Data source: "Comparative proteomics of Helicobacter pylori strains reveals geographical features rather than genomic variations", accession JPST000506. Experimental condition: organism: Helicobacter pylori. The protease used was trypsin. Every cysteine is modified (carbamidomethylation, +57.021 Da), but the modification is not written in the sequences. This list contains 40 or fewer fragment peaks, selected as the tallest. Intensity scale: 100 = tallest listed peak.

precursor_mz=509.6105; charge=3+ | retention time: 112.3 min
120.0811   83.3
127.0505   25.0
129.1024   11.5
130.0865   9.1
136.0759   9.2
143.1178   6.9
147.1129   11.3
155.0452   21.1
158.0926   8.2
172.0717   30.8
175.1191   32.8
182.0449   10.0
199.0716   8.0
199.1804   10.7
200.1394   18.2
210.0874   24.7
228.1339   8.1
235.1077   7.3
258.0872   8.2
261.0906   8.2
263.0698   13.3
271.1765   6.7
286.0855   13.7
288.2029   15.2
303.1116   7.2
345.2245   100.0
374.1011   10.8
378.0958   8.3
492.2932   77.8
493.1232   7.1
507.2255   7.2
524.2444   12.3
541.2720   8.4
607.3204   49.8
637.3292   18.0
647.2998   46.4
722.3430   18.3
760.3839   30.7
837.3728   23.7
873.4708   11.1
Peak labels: y1 at 147.1129 | y5 at 647.2998 | y6 at 760.3839 | y7 at 873.4708 | b2 at 228.1339 | b6 at 541.2720 | y1-H2O at 129.1024 | y1-NH3 at 130.0865 | b6-NH3 at 524.2444 | b7-NH3 at 637.3292 | a2 at 200.1394
Rank 1: NLQGGALLINEQEK (confidence 45%); or NIQGGALLINEQEK (confidence 45%)
These differ only by I and L, which have the same mass.